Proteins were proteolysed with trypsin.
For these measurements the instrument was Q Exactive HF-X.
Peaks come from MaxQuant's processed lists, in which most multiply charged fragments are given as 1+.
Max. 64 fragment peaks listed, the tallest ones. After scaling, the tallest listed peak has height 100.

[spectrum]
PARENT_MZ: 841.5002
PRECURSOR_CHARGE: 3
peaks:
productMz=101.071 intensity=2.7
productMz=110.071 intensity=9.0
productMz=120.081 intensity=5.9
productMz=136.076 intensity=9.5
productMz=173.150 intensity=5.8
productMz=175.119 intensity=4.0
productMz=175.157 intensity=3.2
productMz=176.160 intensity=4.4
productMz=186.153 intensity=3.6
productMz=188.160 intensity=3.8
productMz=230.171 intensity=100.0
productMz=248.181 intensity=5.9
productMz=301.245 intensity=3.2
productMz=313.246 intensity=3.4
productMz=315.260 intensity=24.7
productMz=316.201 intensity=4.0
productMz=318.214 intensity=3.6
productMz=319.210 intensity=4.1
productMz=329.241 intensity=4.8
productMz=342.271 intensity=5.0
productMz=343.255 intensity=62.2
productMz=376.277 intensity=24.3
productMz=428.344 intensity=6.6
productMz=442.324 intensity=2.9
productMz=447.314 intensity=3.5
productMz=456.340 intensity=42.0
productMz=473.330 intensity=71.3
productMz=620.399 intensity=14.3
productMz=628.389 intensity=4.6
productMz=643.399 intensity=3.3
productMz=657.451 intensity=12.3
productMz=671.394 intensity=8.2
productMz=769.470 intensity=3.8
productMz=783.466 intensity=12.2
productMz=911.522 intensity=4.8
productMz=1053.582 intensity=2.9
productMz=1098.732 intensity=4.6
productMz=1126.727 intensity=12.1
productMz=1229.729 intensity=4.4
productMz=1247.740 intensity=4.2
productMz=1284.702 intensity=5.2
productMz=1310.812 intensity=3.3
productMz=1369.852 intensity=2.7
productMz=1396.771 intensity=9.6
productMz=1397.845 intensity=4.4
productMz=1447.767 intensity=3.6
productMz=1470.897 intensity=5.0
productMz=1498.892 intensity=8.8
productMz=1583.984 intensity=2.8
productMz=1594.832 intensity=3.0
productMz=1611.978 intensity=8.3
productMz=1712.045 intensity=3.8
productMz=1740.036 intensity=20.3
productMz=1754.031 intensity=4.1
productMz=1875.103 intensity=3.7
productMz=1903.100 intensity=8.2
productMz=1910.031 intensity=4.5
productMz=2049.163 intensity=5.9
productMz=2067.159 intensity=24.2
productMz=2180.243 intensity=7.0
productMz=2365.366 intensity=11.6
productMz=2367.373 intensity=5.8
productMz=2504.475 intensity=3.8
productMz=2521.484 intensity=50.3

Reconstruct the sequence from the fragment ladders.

The neutral mass calculated from the precursor m/z 841.5002 and charge 3+ is 2521.479 Da.

y fragments, read from the C-terminus, starting with one water and one proton (19.018):
y1 376.277: +357.259 = K(+229.16)
y2 473.330: +97.053 = P
y3 620.399: +147.069 = F
y4 783.466: +163.067 = Y
y5 911.522: +128.056 = Q
y? 1396.771: +485.249 = residues left unassigned
y? 1754.031: +357.260 = K(+229.16)
y? 2067.159: +313.128 = residues left unassigned
y? 2180.243: +113.084 = L/I
From the last y ion up to MH+: 342.24 = L/I with the terminal +229.16

The b ladder begins at 1.007 (a proton) and is read from the N-terminus:
b1 343.255: +342.248 = L/I with the terminal +229.16
b2 456.340: +113.085 = L/I
b? 769.470: +313.130 = residues left unassigned
b? 1126.727: +357.257 = K(+229.16)
b? 1310.812: +184.085 = a gap, perhaps P + S
b? 1397.845: +87.033 = S
b? 1498.892: +101.047 = T
b? 1611.978: +113.086 = L/I
b? 1740.036: +128.058 = Q
b? 1903.100: +163.064 = Y
Step from the last b ion to MH+ less water: 601.38 = residues left unassigned

So far the sequence reads (tmt)-LL[313.130]K(tmt)[184.085]STLQYFPK(tmt), with masses in place of the unread parts. Any L could be I.

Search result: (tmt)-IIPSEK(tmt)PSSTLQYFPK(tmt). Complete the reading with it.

PSE accounts for the 313.130 gap (calc. 313.127).
PS accounts for the 184.085 gap (calc. 184.085).
Whole peptide: calculated 2521.476 Da, measured 2521.479.

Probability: 99%
Ion assignments: 376.277 [y1+]; 473.330 [y2+]; 620.399 [y3+]; 783.466 [y4+]; 911.522 [y5+]; 1396.771 [y10+]; 1754.031 [y11+]; 2067.159 [y14+]; 2180.243 [y15+]; 343.255 [b1+]; 456.340 [b2+]; 769.470 [b5+]; 1126.727 [b6+]; 1310.812 [b8+]; 1397.845 [b9+]; 1498.892 [b10+]; 1611.978 [b11+]; 1740.036 [b12+]; 1903.100 [b13+]; 2049.163 [y14-H2O+]; 315.260 [a1+]; 428.344 [a2+]; 1098.732 [a6+]; 1369.852 [a9+]; 1470.897 [a10+]; 1583.984 [a11+]; 1712.045 [a12+]; 1875.103 [a13+]; 671.394 [internal-PSEK(tmt)]; 101.071 [imm. Q]; 120.081 [imm. F]; 136.076 [imm. Y]; 230.171 [intact tag]